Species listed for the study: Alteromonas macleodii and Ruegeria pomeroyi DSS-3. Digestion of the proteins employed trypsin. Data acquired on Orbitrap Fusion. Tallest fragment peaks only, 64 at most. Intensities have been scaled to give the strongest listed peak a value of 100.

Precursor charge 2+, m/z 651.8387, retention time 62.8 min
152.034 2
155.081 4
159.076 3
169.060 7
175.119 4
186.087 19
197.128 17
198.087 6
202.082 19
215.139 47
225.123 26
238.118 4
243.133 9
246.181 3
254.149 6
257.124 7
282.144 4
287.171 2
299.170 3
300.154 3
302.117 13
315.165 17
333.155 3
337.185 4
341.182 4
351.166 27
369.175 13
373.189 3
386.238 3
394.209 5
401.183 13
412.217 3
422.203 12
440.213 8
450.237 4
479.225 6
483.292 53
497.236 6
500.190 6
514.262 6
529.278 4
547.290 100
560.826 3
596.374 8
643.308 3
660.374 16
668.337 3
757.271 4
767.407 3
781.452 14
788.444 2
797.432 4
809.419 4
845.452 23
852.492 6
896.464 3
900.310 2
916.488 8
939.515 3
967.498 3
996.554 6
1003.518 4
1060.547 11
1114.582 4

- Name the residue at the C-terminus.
  Lysine (K).

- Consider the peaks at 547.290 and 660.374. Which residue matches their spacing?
  The residue mass of leucine or isoleucine (L/I) is 113.084, which matches the gap of 113.084.

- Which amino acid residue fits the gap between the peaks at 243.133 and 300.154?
  The spacing comes out at 57.021. That corresponds to glycine (G), residue mass 57.021.

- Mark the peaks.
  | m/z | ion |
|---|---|
| 246.181 | y2 +VK |
| 450.237 | y4 +GM[+15.9949] |
| 547.290 | y5 +P |
| 660.374 | y6 +I |
| 845.452 | y8 +GQ |
| 916.488 | y9 +A |
| 1003.518 | y10 +S |
| 1060.547 | y11 +G |
| 243.133 | b2 +EL |
| 300.154 | b3 +G |
| 643.308 | b7 |
| 386.238 | y4-CH4SO |
| 483.292 | y5-CH4SO |
| 596.374 | y6-CH4SO |
| 781.452 | y8-CH4SO |
| 852.492 | y9-CH4SO |
| 225.123 | b2-H2O |
| 282.144 | b3-H2O |
| 369.175 | b4-H2O |
| 440.213 | b5-H2O |
| 497.236 | b6-H2O |
| 215.139 | a2 |
| 155.081 | PG internal |
| 159.076 | SA internal |
| 186.087 | GQ internal |
| 257.124 | AGQ internal |
| 299.170 | GQI internal |
| 302.117 | PGM[+15.9949] internal |
| 401.183 | PGM[+15.9949]V internal |

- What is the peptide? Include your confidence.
  1. ELGSAGQIPGM[+15.9949]VK [near certain, 99%]